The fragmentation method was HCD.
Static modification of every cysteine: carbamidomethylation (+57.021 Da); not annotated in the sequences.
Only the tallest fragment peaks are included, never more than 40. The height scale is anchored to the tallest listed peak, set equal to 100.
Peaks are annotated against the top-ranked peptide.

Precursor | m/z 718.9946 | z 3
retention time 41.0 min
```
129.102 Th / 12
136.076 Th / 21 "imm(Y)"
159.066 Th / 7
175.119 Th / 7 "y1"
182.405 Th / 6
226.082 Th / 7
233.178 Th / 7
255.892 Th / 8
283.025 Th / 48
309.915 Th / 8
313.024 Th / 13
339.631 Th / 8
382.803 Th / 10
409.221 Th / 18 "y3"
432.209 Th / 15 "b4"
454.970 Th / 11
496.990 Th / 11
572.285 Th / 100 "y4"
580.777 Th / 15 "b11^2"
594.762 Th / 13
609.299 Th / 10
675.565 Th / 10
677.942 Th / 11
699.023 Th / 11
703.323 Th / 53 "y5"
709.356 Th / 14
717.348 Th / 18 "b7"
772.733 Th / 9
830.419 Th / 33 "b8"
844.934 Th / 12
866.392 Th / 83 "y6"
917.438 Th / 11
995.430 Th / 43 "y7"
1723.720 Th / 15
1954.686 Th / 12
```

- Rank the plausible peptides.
  KSSEPSTLSNEEYMYAYR
Confidence: 99%

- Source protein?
  DNA-binding protein RFX5 (RFX5, P48382), residues 77 to 94.

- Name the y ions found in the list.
  y1, y3, y4, y5, y6 and y7.